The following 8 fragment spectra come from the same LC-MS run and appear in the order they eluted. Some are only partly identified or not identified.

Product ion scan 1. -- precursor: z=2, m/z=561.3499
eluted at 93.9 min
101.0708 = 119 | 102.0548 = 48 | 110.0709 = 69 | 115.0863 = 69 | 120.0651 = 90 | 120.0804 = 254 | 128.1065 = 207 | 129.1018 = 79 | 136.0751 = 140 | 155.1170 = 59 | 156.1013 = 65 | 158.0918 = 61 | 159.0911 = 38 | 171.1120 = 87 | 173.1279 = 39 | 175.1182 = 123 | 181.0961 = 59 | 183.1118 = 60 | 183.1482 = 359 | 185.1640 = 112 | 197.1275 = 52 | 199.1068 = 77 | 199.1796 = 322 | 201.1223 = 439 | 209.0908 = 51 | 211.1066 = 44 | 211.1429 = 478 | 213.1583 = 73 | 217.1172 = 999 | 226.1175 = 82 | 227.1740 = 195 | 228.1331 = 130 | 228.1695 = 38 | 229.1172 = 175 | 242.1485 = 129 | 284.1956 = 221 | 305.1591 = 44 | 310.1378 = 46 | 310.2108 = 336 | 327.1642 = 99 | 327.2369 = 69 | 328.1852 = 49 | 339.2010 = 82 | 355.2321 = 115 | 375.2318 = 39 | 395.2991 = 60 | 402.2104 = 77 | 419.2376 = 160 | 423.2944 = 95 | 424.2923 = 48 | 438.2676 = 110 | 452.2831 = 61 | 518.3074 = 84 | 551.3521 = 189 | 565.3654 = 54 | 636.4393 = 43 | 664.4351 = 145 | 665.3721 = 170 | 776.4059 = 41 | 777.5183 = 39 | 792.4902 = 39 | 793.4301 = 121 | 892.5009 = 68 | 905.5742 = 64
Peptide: LLGAPLVIQPT
Confidence: confident
Precursor error: -0.3 ppm
Peak assignments:
101.0708 = 119 imm(Q) | 102.0548 = 48 y1-H2O | 110.0709 = 69 unassigned | 115.0863 = 69 unassigned | 120.0651 = 90 y1 | 120.0804 = 254 unassigned | 128.1065 = 207 unassigned | 129.1018 = 79 unassigned | 136.0751 = 140 unassigned | 155.1170 = 59 unassigned | 156.1013 = 65 unassigned | 158.0918 = 61 unassigned | 159.0911 = 38 unassigned | 171.1120 = 87 unassigned | 173.1279 = 39 unassigned | 175.1182 = 123 unassigned | 181.0961 = 59 unassigned | 183.1118 = 60 unassigned | 183.1482 = 359 unassigned | 185.1640 = 112 unassigned | 197.1275 = 52 unassigned | 199.1068 = 77 y2-H2O | 199.1796 = 322 a2 | 201.1223 = 439 unassigned | 209.0908 = 51 unassigned | 211.1066 = 44 unassigned | 211.1429 = 478 unassigned | 213.1583 = 73 unassigned | 217.1172 = 999 y2 | 226.1175 = 82 int. GAP | 227.1740 = 195 b2 | 228.1331 = 130 unassigned | 228.1695 = 38 unassigned | 229.1172 = 175 unassigned | 242.1485 = 129 int. LGA | 284.1956 = 221 b3 | 305.1591 = 44 unassigned | 310.1378 = 46 unassigned | 310.2108 = 336 int. PLV | 327.1642 = 99 y3-H2O | 327.2369 = 69 a4 | 328.1852 = 49 unassigned | 339.2010 = 82 int. IQP | 355.2321 = 115 b4 | 375.2318 = 39 unassigned | 395.2991 = 60 unassigned | 402.2104 = 77 unassigned | 419.2376 = 160 unassigned | 423.2944 = 95 int. PLVI | 424.2923 = 48 a5 | 438.2676 = 110 int. VIQP | 452.2831 = 61 b5 | 518.3074 = 84 unassigned | 551.3521 = 189 int. PLVIQ | 565.3654 = 54 b6 | 636.4393 = 43 a7 | 664.4351 = 145 b7 | 665.3721 = 170 unassigned | 776.4059 = 41 unassigned | 777.5183 = 39 b8 | 792.4902 = 39 unassigned | 793.4301 = 121 unassigned | 892.5009 = 68 unassigned | 905.5742 = 64 b9

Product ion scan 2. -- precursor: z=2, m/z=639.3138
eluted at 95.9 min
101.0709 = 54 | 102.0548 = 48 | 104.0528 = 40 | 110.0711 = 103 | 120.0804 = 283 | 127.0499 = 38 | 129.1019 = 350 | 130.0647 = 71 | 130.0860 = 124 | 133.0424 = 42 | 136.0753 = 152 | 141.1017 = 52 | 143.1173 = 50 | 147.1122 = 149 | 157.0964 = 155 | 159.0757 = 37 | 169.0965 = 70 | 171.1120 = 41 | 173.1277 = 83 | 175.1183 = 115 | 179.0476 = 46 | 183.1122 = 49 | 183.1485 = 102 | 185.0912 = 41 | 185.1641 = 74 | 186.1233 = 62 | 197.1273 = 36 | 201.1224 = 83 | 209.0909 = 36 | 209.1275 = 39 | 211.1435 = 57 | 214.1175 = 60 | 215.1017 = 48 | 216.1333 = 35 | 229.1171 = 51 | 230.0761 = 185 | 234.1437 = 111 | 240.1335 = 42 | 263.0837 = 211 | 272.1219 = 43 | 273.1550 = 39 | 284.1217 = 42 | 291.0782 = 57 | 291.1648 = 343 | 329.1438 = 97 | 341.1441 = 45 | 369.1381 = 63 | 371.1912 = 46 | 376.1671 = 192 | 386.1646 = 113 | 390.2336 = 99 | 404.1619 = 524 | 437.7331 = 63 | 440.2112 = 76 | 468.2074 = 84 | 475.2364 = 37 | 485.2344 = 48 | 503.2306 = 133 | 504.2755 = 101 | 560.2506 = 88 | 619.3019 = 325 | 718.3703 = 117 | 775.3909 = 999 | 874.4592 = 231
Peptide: C[Pyro-carbamidomethyl]FIVGVDNVGSK
Confidence: likely
Peak assignments:
101.0709 = 54 unassigned | 102.0548 = 48 unassigned | 104.0528 = 40 unassigned | 110.0711 = 103 unassigned | 120.0804 = 283 imm(F) | 127.0499 = 38 unassigned | 129.1019 = 350 y1-H2O | 130.0647 = 71 unassigned | 130.0860 = 124 y1-NH3 | 133.0424 = 42 unassigned | 136.0753 = 152 unassigned | 141.1017 = 52 unassigned | 143.1173 = 50 unassigned | 147.1122 = 149 y1 | 157.0964 = 155 int. VG | 159.0757 = 37 unassigned | 169.0965 = 70 unassigned | 171.1120 = 41 unassigned | 173.1277 = 83 unassigned | 175.1183 = 115 unassigned | 179.0476 = 46 unassigned | 183.1122 = 49 unassigned | 183.1485 = 102 unassigned | 185.0912 = 41 unassigned | 185.1641 = 74 unassigned | 186.1233 = 62 int. NV-CO | 197.1273 = 36 unassigned | 201.1224 = 83 unassigned | 209.0909 = 36 unassigned | 209.1275 = 39 unassigned | 211.1435 = 57 unassigned | 214.1175 = 60 int. NV | 215.1017 = 48 int. VD | 216.1333 = 35 y2-H2O | 229.1171 = 51 unassigned | 230.0761 = 185 int. DN | 234.1437 = 111 y2 | 240.1335 = 42 unassigned | 263.0837 = 211 a2 | 272.1219 = 43 int. GVD | 273.1550 = 39 y3-H2O | 284.1217 = 42 unassigned | 291.0782 = 57 b2 | 291.1648 = 343 y3 | 329.1438 = 97 int. VDN | 341.1441 = 45 unassigned | 369.1381 = 63 unassigned | 371.1912 = 46 int. VGVD | 376.1671 = 192 a3 | 386.1646 = 113 int. GVDN | 390.2336 = 99 y4 | 404.1619 = 524 b3 | 437.7331 = 63 y9(2+) | 440.2112 = 76 unassigned | 468.2074 = 84 unassigned | 475.2364 = 37 a4 | 485.2344 = 48 unassigned | 503.2306 = 133 b4 | 504.2755 = 101 y5 | 560.2506 = 88 b5 | 619.3019 = 325 y6 | 718.3703 = 117 y7 | 775.3909 = 999 y8 | 874.4592 = 231 y9

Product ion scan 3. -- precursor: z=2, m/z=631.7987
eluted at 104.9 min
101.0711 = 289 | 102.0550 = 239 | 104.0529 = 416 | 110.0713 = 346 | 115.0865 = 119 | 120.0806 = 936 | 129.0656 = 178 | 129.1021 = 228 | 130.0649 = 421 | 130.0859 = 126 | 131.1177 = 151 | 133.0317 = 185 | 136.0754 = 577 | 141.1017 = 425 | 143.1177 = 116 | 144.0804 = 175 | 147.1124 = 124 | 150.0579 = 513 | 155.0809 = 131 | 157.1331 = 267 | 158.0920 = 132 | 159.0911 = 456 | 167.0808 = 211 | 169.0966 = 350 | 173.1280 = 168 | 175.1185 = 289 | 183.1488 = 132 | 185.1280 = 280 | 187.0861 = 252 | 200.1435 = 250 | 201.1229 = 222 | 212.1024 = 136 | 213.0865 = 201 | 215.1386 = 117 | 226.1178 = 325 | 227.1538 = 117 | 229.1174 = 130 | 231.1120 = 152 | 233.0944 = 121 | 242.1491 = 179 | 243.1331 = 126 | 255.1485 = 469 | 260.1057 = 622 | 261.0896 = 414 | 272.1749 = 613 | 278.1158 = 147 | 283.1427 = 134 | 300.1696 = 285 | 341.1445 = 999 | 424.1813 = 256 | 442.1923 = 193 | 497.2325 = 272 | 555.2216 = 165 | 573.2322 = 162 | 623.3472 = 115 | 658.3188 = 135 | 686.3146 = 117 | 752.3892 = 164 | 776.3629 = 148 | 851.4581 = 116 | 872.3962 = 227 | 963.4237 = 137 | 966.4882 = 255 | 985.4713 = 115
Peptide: WLPAGDTMLQM
Confidence: likely
Peak assignments:
101.0711 = 289 imm(Q) | 102.0550 = 239 unassigned | 104.0529 = 416 imm(M) | 110.0713 = 346 unassigned | 115.0865 = 119 unassigned | 120.0806 = 936 unassigned | 129.0656 = 178 unassigned | 129.1021 = 228 unassigned | 130.0649 = 421 unassigned | 130.0859 = 126 unassigned | 131.1177 = 151 unassigned | 133.0317 = 185 unassigned | 136.0754 = 577 unassigned | 141.1017 = 425 unassigned | 143.1177 = 116 unassigned | 144.0804 = 175 unassigned | 147.1124 = 124 unassigned | 150.0579 = 513 y1 | 155.0809 = 131 unassigned | 157.1331 = 267 unassigned | 158.0920 = 132 unassigned | 159.0911 = 456 imm(W) | 167.0808 = 211 unassigned | 169.0966 = 350 unassigned | 173.1280 = 168 unassigned | 175.1185 = 289 unassigned | 183.1488 = 132 unassigned | 185.1280 = 280 unassigned | 187.0861 = 252 unassigned | 200.1435 = 250 unassigned | 201.1229 = 222 unassigned | 212.1024 = 136 unassigned | 213.0865 = 201 unassigned | 215.1386 = 117 unassigned | 226.1178 = 325 int. PAG | 227.1538 = 117 unassigned | 229.1174 = 130 unassigned | 231.1120 = 152 unassigned | 233.0944 = 121 unassigned | 242.1491 = 179 unassigned | 243.1331 = 126 unassigned | 255.1485 = 469 unassigned | 260.1057 = 622 y2-H2O | 261.0896 = 414 y2-NH3 | 272.1749 = 613 a2 | 278.1158 = 147 y2 | 283.1427 = 134 unassigned | 300.1696 = 285 b2 | 341.1445 = 999 int. PAGD | 424.1813 = 256 unassigned | 442.1923 = 193 int. PAGDT | 497.2325 = 272 unassigned | 555.2216 = 165 unassigned | 573.2322 = 162 int. PAGDTM | 623.3472 = 115 unassigned | 658.3188 = 135 unassigned | 686.3146 = 117 unassigned | 752.3892 = 164 unassigned | 776.3629 = 148 unassigned | 851.4581 = 116 unassigned | 872.3962 = 227 b8 | 963.4237 = 137 y9 | 966.4882 = 255 unassigned | 985.4713 = 115 b9

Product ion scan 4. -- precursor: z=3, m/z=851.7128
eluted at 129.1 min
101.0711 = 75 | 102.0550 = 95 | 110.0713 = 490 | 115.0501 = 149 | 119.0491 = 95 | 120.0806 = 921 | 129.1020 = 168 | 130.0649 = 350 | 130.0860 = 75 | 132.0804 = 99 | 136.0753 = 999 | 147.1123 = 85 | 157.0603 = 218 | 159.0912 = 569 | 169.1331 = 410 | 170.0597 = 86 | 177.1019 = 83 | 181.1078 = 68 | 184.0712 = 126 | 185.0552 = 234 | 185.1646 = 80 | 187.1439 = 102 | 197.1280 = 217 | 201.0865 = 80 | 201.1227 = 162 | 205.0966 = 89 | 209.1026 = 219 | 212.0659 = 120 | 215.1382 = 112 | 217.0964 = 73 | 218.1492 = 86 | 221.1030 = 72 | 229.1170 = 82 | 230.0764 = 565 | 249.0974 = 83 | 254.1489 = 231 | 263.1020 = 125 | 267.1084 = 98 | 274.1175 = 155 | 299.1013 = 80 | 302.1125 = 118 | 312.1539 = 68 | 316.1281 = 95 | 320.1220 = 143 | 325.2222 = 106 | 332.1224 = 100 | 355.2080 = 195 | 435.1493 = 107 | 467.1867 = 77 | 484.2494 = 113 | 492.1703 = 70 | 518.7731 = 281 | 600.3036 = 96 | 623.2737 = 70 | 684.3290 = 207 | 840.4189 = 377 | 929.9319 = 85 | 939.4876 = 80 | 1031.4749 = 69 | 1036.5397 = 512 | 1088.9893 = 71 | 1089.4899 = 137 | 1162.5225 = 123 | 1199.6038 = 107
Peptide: N[Deamidated]NFDGFDLDWEYPVGVAEEHAK
Confidence: possible
Next best: NN[Deamidated]FDGFDLDWEYPVGVAEEHAK - possible
These differ only in where the modification sits.
Peak assignments for the first candidate:
101.0711 = 75 unassigned | 102.0550 = 95 imm(E) | 110.0713 = 490 imm(H) | 115.0501 = 149 unassigned | 119.0491 = 95 unassigned | 120.0806 = 921 imm(F) | 129.1020 = 168 y1-H2O | 130.0649 = 350 unassigned | 130.0860 = 75 y1-NH3 | 132.0804 = 99 unassigned | 136.0753 = 999 imm(Y) | 147.1123 = 85 y1 | 157.0603 = 218 unassigned | 159.0912 = 569 imm(W) | 169.1331 = 410 int. PV-CO | 170.0597 = 86 unassigned | 177.1019 = 83 int. GF-CO | 181.1078 = 68 int. HA-CO | 184.0712 = 126 unassigned | 185.0552 = 234 unassigned | 185.1646 = 80 unassigned | 187.1439 = 102 unassigned | 197.1280 = 217 int. PV | 201.0865 = 80 int. AE | 201.1227 = 162 y2-NH3 | 205.0966 = 89 int. GF | 209.1026 = 219 int. HA | 212.0659 = 120 b2-H2O | 215.1382 = 112 unassigned | 217.0964 = 73 unassigned | 218.1492 = 86 y2 | 221.1030 = 72 unassigned | 229.1170 = 82 int. DL | 230.0764 = 565 b2 | 249.0974 = 83 int. EH-H2O | 254.1489 = 231 int. PVG | 263.1020 = 125 int. FD | 267.1084 = 98 int. EH | 274.1175 = 155 int. DW-CO | 299.1013 = 80 unassigned | 302.1125 = 118 int. DW | 312.1539 = 68 unassigned | 316.1281 = 95 int. WE | 320.1220 = 143 int. FDG | 325.2222 = 106 unassigned | 332.1224 = 100 unassigned | 355.2080 = 195 y3 | 435.1493 = 107 int. DGFD | 467.1867 = 77 int. AEEH | 484.2494 = 113 y4 | 492.1703 = 70 b4 | 518.7731 = 281 y10(2+) | 600.3036 = 96 y11(2+) | 623.2737 = 70 unassigned | 684.3290 = 207 y6 | 840.4189 = 377 y8 | 929.9319 = 85 unassigned | 939.4876 = 80 y9 | 1031.4749 = 69 y18(2+) | 1036.5397 = 512 y10 | 1088.9893 = 71 y19(2+) | 1089.4899 = 137 y19(2+)+i | 1162.5225 = 123 y20(2+) | 1199.6038 = 107 y11

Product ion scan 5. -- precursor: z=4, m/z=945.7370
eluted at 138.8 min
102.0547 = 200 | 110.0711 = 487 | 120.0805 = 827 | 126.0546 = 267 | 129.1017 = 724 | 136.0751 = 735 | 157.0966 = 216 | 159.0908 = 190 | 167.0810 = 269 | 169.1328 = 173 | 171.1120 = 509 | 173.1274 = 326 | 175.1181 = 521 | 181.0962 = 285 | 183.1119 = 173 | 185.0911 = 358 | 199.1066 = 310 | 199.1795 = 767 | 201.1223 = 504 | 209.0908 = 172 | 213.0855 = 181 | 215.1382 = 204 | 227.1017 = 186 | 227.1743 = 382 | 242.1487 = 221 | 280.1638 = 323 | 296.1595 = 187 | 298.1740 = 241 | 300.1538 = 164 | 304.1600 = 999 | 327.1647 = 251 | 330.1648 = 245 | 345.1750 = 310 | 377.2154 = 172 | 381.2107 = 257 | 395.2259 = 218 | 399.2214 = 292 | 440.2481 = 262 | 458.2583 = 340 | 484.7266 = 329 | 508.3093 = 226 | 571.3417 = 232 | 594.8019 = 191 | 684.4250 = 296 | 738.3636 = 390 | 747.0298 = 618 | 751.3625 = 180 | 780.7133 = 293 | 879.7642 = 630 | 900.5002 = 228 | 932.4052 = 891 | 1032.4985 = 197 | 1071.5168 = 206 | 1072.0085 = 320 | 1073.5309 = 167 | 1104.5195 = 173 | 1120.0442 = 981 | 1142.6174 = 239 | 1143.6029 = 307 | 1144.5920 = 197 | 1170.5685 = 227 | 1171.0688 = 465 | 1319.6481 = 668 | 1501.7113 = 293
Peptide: LISGSLITDLEPSITPPTVIDDPTDKKPETWDER as its M+1 isotope
Confidence: probable
Protein match: BMA-CNX-1, isoform a (bma-cnx-1, A0A0H5SQ26)
Peak assignments:
102.0547 = 200 imm(E) | 110.0711 = 487 unassigned | 120.0805 = 827 unassigned | 126.0546 = 267 unassigned | 129.1017 = 724 unassigned | 136.0751 = 735 unassigned | 157.0966 = 216 int. PS-CO | 159.0908 = 190 imm(W) | 167.0810 = 269 int. PS-H2O | 169.1328 = 173 unassigned | 171.1120 = 509 int. TP-CO | 173.1274 = 326 int. IS-CO | 175.1181 = 521 y1 | 181.0962 = 285 int. TP-H2O | 183.1119 = 173 int. IS-H2O | 185.0911 = 358 int. PS | 199.1066 = 310 int. TP | 199.1795 = 767 a2 | 201.1223 = 504 int. IS | 209.0908 = 172 int. EP-H2O | 213.0855 = 181 int. DP | 215.1382 = 204 int. IT | 227.1017 = 186 int. EP | 227.1743 = 382 b2 | 242.1487 = 221 unassigned | 280.1638 = 323 int. PSI-H2O | 296.1595 = 187 int. TPP | 298.1740 = 241 int. PSI | 300.1538 = 164 unassigned | 304.1600 = 999 y2 | 327.1647 = 251 int. TDK-H2O | 330.1648 = 245 int. ITD | 345.1750 = 310 int. TDK | 377.2154 = 172 unassigned | 381.2107 = 257 unassigned | 395.2259 = 218 int. PPTV | 399.2214 = 292 int. PSIT | 440.2481 = 262 b5-H2O | 458.2583 = 340 b5 | 484.7266 = 329 unassigned | 508.3093 = 226 int. PPTVI | 571.3417 = 232 b6 | 594.8019 = 191 y9(2+) | 684.4250 = 296 b7 | 738.3636 = 390 unassigned | 747.0298 = 618 y19(3+) | 751.3625 = 180 y12(2+) | 780.7133 = 293 y20(3+) | 879.7642 = 630 y23(3+) | 900.5002 = 228 b9 | 932.4052 = 891 y7 | 1032.4985 = 197 y27(3+) | 1071.5168 = 206 y18(2+) | 1072.0085 = 320 unassigned | 1073.5309 = 167 unassigned | 1104.5195 = 173 unassigned | 1120.0442 = 981 y19(2+) | 1142.6174 = 239 b11 | 1143.6029 = 307 unassigned | 1144.5920 = 197 unassigned | 1170.5685 = 227 y20(2+) | 1171.0688 = 465 y20(2+)+i | 1319.6481 = 668 unassigned | 1501.7113 = 293 y12

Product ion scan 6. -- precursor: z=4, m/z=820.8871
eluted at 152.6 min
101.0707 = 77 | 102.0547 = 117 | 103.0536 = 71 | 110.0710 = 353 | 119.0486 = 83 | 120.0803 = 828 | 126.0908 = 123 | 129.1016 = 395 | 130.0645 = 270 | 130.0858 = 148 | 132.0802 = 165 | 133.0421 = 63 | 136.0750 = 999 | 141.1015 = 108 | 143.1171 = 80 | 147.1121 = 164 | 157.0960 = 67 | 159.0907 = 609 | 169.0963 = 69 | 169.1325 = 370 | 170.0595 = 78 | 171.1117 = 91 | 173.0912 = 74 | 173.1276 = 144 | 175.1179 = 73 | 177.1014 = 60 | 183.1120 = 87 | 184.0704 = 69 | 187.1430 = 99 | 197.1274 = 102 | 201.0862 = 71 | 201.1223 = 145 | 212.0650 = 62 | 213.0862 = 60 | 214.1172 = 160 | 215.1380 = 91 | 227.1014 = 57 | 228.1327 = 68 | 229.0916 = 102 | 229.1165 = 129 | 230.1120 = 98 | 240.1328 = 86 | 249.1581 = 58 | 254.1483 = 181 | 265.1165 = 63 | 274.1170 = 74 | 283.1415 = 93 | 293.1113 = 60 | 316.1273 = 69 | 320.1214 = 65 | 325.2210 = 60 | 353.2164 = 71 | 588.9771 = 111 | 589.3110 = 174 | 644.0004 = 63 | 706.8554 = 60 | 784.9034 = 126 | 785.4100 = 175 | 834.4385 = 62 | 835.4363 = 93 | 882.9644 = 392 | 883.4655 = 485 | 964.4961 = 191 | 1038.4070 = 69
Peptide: NNFDGFDLDWEYPVGVAEEH[Carbamidomethyl]AKLVEAMK
Confidence: unlikely
Next best: NNFDGFDLDWEYPVGVAEEHAK[Carbamidomethyl]LVEAMK - unlikely
These differ only in where the modification sits.
Peak assignments for the first candidate:
101.0707 = 77 unassigned | 102.0547 = 117 imm(E) | 103.0536 = 71 unassigned | 110.0710 = 353 imm(H) | 119.0486 = 83 unassigned | 120.0803 = 828 imm(F) | 126.0908 = 123 unassigned | 129.1016 = 395 y1-H2O | 130.0645 = 270 unassigned | 130.0858 = 148 y1-NH3 | 132.0802 = 165 unassigned | 133.0421 = 63 unassigned | 136.0750 = 999 imm(Y) | 141.1015 = 108 unassigned | 143.1171 = 80 int. VA-CO | 147.1121 = 164 y1 | 157.0960 = 67 int. VG | 159.0907 = 609 imm(W) | 169.0963 = 69 unassigned | 169.1325 = 370 int. PV-CO | 170.0595 = 78 unassigned | 171.1117 = 91 int. VA | 173.0912 = 74 int. AE-CO | 173.1276 = 144 unassigned | 175.1179 = 73 unassigned | 177.1014 = 60 unassigned | 183.1120 = 87 unassigned | 184.0704 = 69 unassigned | 187.1430 = 99 unassigned | 197.1274 = 102 int. PV | 201.0862 = 71 int. AE | 201.1223 = 145 int. DL-CO | 212.0650 = 62 b2-NH3 | 213.0862 = 60 unassigned | 214.1172 = 160 unassigned | 215.1380 = 91 unassigned | 227.1014 = 57 unassigned | 228.1327 = 68 int. GVA | 229.0916 = 102 b2 | 229.1165 = 129 int. DL | 230.1120 = 98 unassigned | 240.1328 = 86 unassigned | 249.1581 = 58 unassigned | 254.1483 = 181 int. PVG | 265.1165 = 63 int. EY-CO | 274.1170 = 74 unassigned | 283.1415 = 93 unassigned | 293.1113 = 60 int. EY | 316.1273 = 69 int. WE | 320.1214 = 65 int. FDG | 325.2210 = 60 unassigned | 353.2164 = 71 int. PVGV | 588.9771 = 111 y16(3+) | 589.3110 = 174 y16(3+)+i | 644.0004 = 63 unassigned | 706.8554 = 60 y12(2+) | 784.9034 = 126 y14(2+) | 785.4100 = 175 y14(2+)+i | 834.4385 = 62 y15(2+) | 835.4363 = 93 unassigned | 882.9644 = 392 y16(2+) | 883.4655 = 485 y16(2+)+i | 964.4961 = 191 y17(2+) | 1038.4070 = 69 b9

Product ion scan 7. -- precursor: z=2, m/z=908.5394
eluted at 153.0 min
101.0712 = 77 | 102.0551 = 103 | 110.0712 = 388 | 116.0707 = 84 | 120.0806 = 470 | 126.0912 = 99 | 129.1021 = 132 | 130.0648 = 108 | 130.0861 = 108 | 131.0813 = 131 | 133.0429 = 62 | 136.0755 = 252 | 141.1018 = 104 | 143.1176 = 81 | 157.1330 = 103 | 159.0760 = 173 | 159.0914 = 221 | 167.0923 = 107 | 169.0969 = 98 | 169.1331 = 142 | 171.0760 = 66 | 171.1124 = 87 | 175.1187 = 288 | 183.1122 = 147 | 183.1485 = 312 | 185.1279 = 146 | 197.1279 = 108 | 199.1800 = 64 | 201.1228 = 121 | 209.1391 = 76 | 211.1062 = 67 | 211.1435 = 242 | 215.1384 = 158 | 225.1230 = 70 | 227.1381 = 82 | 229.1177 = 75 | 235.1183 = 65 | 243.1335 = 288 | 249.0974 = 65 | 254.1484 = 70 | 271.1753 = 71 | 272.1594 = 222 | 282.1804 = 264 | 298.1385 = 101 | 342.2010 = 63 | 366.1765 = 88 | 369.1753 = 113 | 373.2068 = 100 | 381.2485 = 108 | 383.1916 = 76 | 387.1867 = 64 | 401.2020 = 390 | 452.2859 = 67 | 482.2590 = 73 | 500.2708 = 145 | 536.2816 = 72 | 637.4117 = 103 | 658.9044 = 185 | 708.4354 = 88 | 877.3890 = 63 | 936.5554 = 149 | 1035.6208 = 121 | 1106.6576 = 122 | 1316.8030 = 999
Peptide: SAIEVPIAVAVEHVILR
Confidence: confident
Precursor error: +1.3 ppm | Protein match: Ammonium Transporter Family protein (Bm3199, A0A4E9FXL6)
Peak assignments:
101.0712 = 77 unassigned | 102.0551 = 103 imm(E) | 110.0712 = 388 imm(H) | 116.0707 = 84 unassigned | 120.0806 = 470 unassigned | 126.0912 = 99 unassigned | 129.1021 = 132 unassigned | 130.0648 = 108 unassigned | 130.0861 = 108 unassigned | 131.0813 = 131 a2 | 133.0429 = 62 unassigned | 136.0755 = 252 unassigned | 141.1018 = 104 unassigned | 143.1176 = 81 unassigned | 157.1330 = 103 unassigned | 159.0760 = 173 b2 | 159.0914 = 221 unassigned | 167.0923 = 107 unassigned | 169.0969 = 98 unassigned | 169.1331 = 142 unassigned | 171.0760 = 66 unassigned | 171.1124 = 87 unassigned | 175.1187 = 288 y1 | 183.1122 = 147 unassigned | 183.1485 = 312 unassigned | 185.1279 = 146 unassigned | 197.1279 = 108 unassigned | 199.1800 = 64 unassigned | 201.1228 = 121 unassigned | 209.1391 = 76 unassigned | 211.1062 = 67 unassigned | 211.1435 = 242 unassigned | 215.1384 = 158 unassigned | 225.1230 = 70 unassigned | 227.1381 = 82 unassigned | 229.1177 = 75 unassigned | 235.1183 = 65 unassigned | 243.1335 = 288 unassigned | 249.0974 = 65 unassigned | 254.1484 = 70 b3-H2O | 271.1753 = 71 y2-NH3 | 272.1594 = 222 b3 | 282.1804 = 264 int. PIA | 298.1385 = 101 unassigned | 342.2010 = 63 int. IEV | 366.1765 = 88 int. VEH | 369.1753 = 113 unassigned | 373.2068 = 100 a4 | 381.2485 = 108 int. VPIA | 383.1916 = 76 b4-H2O | 387.1867 = 64 unassigned | 401.2020 = 390 b4 | 452.2859 = 67 int. PIAVA | 482.2590 = 73 b5-H2O | 500.2708 = 145 b5 | 536.2816 = 72 unassigned | 637.4117 = 103 y5 | 658.9044 = 185 y12(2+) | 708.4354 = 88 y13(2+) | 877.3890 = 63 unassigned | 936.5554 = 149 y8 | 1035.6208 = 121 y9 | 1106.6576 = 122 y10 | 1316.8030 = 999 y12

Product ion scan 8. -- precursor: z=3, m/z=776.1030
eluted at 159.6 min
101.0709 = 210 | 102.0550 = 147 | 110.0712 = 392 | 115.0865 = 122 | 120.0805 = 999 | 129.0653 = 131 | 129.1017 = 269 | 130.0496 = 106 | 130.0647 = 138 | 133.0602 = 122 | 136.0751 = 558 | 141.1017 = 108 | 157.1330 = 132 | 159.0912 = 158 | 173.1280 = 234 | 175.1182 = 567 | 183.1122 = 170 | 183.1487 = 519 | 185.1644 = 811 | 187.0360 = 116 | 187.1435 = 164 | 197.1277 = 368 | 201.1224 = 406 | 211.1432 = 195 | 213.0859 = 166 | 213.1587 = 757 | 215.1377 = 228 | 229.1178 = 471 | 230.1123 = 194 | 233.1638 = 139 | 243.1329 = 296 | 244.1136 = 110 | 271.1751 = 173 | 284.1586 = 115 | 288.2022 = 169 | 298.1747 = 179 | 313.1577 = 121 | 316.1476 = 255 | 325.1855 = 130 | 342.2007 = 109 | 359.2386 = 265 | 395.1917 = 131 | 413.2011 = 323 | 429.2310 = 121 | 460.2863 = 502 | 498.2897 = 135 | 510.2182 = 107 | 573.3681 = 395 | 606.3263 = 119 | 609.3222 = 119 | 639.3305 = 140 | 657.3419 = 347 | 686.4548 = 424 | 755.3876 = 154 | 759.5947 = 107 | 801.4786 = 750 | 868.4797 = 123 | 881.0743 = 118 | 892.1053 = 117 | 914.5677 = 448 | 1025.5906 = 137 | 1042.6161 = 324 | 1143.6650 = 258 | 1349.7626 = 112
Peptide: VLESIDPLSDLTQLDILTAIR as its M+1 isotope
Confidence: confident
Protein match: dynamin GTPase (Bma-drp-1, A0A1I9G0N1)
Peak assignments:
101.0709 = 210 imm(Q) | 102.0550 = 147 imm(E) | 110.0712 = 392 unassigned | 115.0865 = 122 unassigned | 120.0805 = 999 unassigned | 129.0653 = 131 unassigned | 129.1017 = 269 unassigned | 130.0496 = 106 unassigned | 130.0647 = 138 unassigned | 133.0602 = 122 unassigned | 136.0751 = 558 unassigned | 141.1017 = 108 unassigned | 157.1330 = 132 unassigned | 159.0912 = 158 unassigned | 173.1280 = 234 int. SI-CO | 175.1182 = 567 y1 | 183.1122 = 170 int. SI-H2O | 183.1487 = 519 int. PL-CO | 185.1644 = 811 a2 | 187.0360 = 116 unassigned | 187.1435 = 164 int. LT-CO | 197.1277 = 368 int. LT-H2O | 201.1224 = 406 int. SI | 211.1432 = 195 int. PL | 213.0859 = 166 int. DP | 213.1587 = 757 b2 | 215.1377 = 228 int. LT | 229.1178 = 471 int. ID | 230.1123 = 194 int. TQ | 233.1638 = 139 unassigned | 243.1329 = 296 int. LE | 244.1136 = 110 unassigned | 271.1751 = 173 y2-NH3 | 284.1586 = 115 unassigned | 288.2022 = 169 y2 | 298.1747 = 179 int. PLS | 313.1577 = 121 unassigned | 316.1476 = 255 int. SID | 325.1855 = 130 unassigned | 342.2007 = 109 b3 | 359.2386 = 265 y3 | 395.1917 = 131 unassigned | 413.2011 = 323 int. SIDP | 429.2310 = 121 b4 | 460.2863 = 502 y4 | 498.2897 = 135 unassigned | 510.2182 = 107 unassigned | 573.3681 = 395 y5 | 606.3263 = 119 unassigned | 609.3222 = 119 unassigned | 639.3305 = 140 b6-H2O | 657.3419 = 347 b6 | 686.4548 = 424 y6 | 755.3876 = 154 unassigned | 759.5947 = 107 unassigned | 801.4786 = 750 y7 | 868.4797 = 123 unassigned | 881.0743 = 118 unassigned | 892.1053 = 117 unassigned | 914.5677 = 448 y8 | 1025.5906 = 137 y9-NH3 | 1042.6161 = 324 y9 | 1143.6650 = 258 y10 | 1349.7626 = 112 unassigned

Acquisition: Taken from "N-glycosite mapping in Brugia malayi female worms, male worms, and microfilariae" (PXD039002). Species: Brugia malayi. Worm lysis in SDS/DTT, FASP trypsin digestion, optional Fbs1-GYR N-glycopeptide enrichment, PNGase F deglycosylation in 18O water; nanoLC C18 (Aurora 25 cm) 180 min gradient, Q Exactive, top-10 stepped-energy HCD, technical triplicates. Sample details: material: microfilariae; time: microfilariae; treatment: PNGase F deglycosylation in 18O water; extract: total tryptic peptides (no enrichment). Proteolysis: trypsin. Instrument = Q Exactive; fragmentation = HCD.